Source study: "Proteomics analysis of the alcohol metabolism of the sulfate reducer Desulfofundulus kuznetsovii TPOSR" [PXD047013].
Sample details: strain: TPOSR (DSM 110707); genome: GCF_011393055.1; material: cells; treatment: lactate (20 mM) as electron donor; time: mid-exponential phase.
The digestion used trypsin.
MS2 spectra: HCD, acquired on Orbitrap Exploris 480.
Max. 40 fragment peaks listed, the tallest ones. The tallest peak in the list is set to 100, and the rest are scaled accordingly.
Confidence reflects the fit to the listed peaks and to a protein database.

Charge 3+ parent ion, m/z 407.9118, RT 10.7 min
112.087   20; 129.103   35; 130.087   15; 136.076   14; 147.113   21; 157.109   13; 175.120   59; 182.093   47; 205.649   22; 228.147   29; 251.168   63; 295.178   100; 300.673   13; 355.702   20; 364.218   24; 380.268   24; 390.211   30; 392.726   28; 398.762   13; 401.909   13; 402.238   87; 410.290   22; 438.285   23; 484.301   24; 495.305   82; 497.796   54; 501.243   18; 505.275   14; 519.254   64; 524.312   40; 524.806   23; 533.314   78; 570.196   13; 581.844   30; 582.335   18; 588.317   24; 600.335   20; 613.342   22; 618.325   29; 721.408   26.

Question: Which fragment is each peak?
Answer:
y1 +R 175.120
y4^2 +AVR 251.168
y6^2 +PE 364.218
y7^2 +G 392.726
y9^2 +PI 497.796
y10^2 +A 533.314
b2 +RA 228.147
b4 +PI 438.285
b5 +G 495.305
b7 +PE 721.408
b10^2 +AVR 524.312
y1-18 157.109
y4-17 484.301
y5-17 613.342
y6-17^2 355.702
y10-17^2 524.806
a4 410.290
p-18^3 401.909
p-17^3 402.238
Imm-R-17 112.087

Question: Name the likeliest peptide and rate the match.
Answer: {"RAPIGPEAVRR": 0.99}

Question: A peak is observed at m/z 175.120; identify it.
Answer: m/z 175.120 represents y1, namely the last residue (R), charge 1+.